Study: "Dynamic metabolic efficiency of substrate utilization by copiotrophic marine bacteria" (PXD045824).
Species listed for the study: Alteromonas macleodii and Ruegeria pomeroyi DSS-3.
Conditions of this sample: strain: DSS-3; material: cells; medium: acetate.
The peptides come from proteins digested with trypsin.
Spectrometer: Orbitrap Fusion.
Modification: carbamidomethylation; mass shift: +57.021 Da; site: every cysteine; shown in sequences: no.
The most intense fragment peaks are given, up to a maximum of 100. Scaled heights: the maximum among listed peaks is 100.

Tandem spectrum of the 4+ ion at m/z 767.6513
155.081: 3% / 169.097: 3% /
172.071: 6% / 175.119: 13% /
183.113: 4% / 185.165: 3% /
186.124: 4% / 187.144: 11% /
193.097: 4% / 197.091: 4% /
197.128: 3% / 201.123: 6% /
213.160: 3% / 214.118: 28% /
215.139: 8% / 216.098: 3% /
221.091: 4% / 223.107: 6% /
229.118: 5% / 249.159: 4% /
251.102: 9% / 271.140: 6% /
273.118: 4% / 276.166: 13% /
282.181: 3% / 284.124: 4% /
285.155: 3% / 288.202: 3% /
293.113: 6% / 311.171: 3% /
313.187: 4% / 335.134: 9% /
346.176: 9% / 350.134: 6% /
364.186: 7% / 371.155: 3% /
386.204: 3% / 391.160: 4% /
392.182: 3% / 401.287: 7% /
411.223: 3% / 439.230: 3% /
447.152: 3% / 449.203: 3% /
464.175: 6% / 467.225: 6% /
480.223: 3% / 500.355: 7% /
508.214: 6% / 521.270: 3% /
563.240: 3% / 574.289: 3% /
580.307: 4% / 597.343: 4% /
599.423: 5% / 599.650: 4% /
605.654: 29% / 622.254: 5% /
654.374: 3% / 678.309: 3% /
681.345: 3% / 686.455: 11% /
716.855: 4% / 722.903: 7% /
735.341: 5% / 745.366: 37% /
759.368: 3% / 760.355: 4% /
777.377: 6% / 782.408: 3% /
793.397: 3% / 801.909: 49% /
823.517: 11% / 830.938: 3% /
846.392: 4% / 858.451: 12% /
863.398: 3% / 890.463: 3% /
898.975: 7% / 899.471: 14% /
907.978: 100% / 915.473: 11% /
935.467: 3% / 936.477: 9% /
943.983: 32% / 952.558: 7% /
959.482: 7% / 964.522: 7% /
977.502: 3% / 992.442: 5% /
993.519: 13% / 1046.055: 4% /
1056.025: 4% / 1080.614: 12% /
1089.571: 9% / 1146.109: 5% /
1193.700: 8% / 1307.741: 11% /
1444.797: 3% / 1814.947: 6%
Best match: LTNGYEVISYIPGESHNLQEHSVVLIR (high)
PTMs: none | Calculated monoisotopic mass: 3066.5774 Da | Bonds covered: 21 of 26 | From protein: Small ribosomal subunit protein uS12 (rpsL, Q5LMR2) | Organism: Ruegeria pomeroyi | Precursor neutral mass: 3066.576 Da
Matched peaks: y1 (175.12); y2 (288.20); y3 (401.29); y4 (500.36); y5 (599.42); y6 (686.46); y7 (823.52); y8 (952.56); y9 (1080.61); y10 (1193.70); y11 (1307.74); y11^2+ (654.37); y12 (1444.80); y12^2+ (722.90); y14^2+ (830.94); y16 (1814.95); y16^2+ (907.98); y16^3+ (605.65); y17^2+ (964.52); y18^2+ (1046.06); y19^2+ (1089.57); y20^2+ (1146.11); b2 (215.14); b4 (386.20); b6 (678.31); b7 (777.38); b8 (890.46); b9 (977.50); y16-H2O^2+ (898.98); y16-NH3^2+ (899.47); b2-H2O (197.13); b3-H2O (311.17); b7-H2O (759.37); b7-NH3 (760.36); b9-H2O (959.48); a2 (187.14); internal PG (155.08); internal NG (172.07); internal IS-H2O (183.11); internal VI-CO (185.17); internal GY-CO (193.10); internal IS (201.12); internal VI (213.16); internal TN (216.10); internal GY (221.09); internal SY-CO (223.11); internal EV (229.12); internal SY (251.10); internal TNG (273.12); internal PGE (284.12); internal YE (293.11); internal NGY (335.13); internal ISY-H2O (346.18); internal GYE (350.13); internal ISY (364.19); internal PGES (371.16); internal YEV (392.18); internal GYEV (449.20); internal NGYE (464.18); internal PGESH (508.21); internal PGESHN (622.25)